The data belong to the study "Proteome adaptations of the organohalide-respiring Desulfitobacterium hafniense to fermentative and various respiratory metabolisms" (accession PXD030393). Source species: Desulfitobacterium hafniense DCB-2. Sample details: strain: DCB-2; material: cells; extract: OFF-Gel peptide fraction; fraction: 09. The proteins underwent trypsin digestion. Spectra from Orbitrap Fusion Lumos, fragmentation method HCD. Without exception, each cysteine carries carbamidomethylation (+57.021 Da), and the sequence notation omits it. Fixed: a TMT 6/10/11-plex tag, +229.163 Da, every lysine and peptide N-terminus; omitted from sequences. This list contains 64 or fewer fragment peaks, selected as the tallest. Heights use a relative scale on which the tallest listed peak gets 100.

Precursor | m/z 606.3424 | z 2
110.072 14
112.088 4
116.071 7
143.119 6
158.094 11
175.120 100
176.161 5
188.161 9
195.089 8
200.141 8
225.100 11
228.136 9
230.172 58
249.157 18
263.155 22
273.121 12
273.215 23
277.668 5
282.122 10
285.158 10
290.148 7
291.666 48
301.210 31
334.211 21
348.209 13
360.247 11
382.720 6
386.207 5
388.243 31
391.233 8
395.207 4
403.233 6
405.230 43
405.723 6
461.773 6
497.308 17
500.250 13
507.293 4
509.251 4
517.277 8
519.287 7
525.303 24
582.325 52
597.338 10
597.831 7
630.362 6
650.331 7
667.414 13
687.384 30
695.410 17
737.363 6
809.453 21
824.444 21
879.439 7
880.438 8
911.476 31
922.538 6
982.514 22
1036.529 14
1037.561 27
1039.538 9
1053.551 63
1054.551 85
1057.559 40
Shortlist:
1. ASHGINLDR, very strong, 99%
Modifications: only the fixed ones; Monoisotopic mass: 1210.6621 Da; Precursor error: +6.7 ppm; Share of listed intensity explained: 68%; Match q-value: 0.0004; Protein match: Large ribosomal subunit protein bL9 (rplI, B8G0I9); Position in protein: 104-112; Stretches of unproven order: none
Annotated peaks:
175.120  y1
230.172  intact tag
582.325  b4
291.666  b4++
405.230  b6++
388.243  b2
911.476  y8
301.210  b1
687.384  y6
1037.561  b8
525.303  b3
273.215  a1
809.453  b6
824.444  y7
497.308  a3
695.410  b5
110.072  immonium H
667.414  a5
500.250  y4-NH3
348.209  b5++
273.121  y2-NH3
360.247  a2
225.100  int(SH)
158.094  y1-NH3
285.158  int(GIN)
597.338  prec-H2O++
282.122  int(SHG)
228.136  int(IN)
200.141  int(IN-CO)
517.277  y4
195.089  int(HG)
519.287  b8++
290.148  y2
597.831  prec-NH3++
461.773  b7++
403.233  y3
630.362  y5
922.538  b7
386.207  y3-NH3
395.207  int(SHGI)
507.293  b3-H2O
112.088  immonium R-NH3